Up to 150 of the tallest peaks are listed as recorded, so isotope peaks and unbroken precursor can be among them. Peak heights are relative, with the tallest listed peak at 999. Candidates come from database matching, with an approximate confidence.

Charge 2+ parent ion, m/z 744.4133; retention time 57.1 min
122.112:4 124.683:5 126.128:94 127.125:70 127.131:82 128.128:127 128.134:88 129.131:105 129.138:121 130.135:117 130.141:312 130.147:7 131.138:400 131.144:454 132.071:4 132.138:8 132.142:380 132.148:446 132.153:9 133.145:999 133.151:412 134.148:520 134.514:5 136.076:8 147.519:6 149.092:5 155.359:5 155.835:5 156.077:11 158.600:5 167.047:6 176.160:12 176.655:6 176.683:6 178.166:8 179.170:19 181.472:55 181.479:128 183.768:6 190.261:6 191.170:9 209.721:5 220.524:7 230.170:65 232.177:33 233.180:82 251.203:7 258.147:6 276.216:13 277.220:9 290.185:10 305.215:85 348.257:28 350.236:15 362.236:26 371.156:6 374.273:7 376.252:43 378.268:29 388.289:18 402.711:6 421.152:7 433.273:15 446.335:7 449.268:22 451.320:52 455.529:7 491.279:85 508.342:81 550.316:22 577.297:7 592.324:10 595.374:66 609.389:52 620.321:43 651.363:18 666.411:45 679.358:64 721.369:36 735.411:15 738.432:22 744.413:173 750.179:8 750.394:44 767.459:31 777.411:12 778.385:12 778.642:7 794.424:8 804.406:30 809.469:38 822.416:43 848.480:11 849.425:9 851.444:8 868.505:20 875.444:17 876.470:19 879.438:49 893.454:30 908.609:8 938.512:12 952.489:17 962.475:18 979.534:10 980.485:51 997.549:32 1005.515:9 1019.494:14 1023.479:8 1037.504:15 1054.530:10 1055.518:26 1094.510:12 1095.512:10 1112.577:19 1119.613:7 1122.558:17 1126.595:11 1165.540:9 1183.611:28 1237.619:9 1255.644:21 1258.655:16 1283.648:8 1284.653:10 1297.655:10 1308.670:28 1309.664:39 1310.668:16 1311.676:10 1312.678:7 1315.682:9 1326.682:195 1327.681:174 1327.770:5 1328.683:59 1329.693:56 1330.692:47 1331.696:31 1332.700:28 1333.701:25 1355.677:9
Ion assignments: reporter ion (126.128), reporter ion (127.125), reporter ion (127.131), reporter ion (128.128), reporter ion (128.134), reporter ion (129.131), reporter ion (129.138), reporter ion (130.135), reporter ion (130.141), reporter ion (130.147), reporter ion (131.138), reporter ion (131.144), reporter ion (132.138), reporter ion (132.142), reporter ion (132.148), reporter ion (132.153), reporter ion (133.145), reporter ion (133.151), reporter ion (134.148), tag ion (305.215), a1 (348.257), b1 (376.252), y1 (451.320), b2 (491.279), y2 (508.342), a3 (592.324), y3 (595.374), b3 (620.321), y4 (666.411), b4 (721.369), prec-H2O++ (735.411), prec++ (744.413), y5 (767.459), a5 (794.424), b5-H2O (804.406), b5 (822.416), y6 (868.505), b6-H2O (875.444), b6 (893.454), a7 (952.489), b7-H2O (962.475), y7-H2O (979.534), b7 (980.485), y7 (997.549), b8-H2O (1019.494), b8 (1037.504), y8 (1112.577)
Likeliest peptide: (tmtpro)-ADETTASGK(tmtpro) [99%]
Calculated monoisotopic mass: 1486.8124 Da; Mass error: -0.3 ppm; Explained intensity: 74%; Bond coverage: 8 of 8; From protein: Homeobox protein cut-like 1 (Cux1, P53564); Species: Mus musculus

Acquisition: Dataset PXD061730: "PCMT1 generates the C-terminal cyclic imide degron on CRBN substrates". The study's record names Homo sapiens and Mus musculus. Conditions of this sample: run type: fraction series; material: hippocampus; tmt channels: wild type and Crbn knockout mice (4 each); fraction: 10. The peptides result from digestion with trypsin. These are HCD spectra acquired on Orbitrap Eclipse.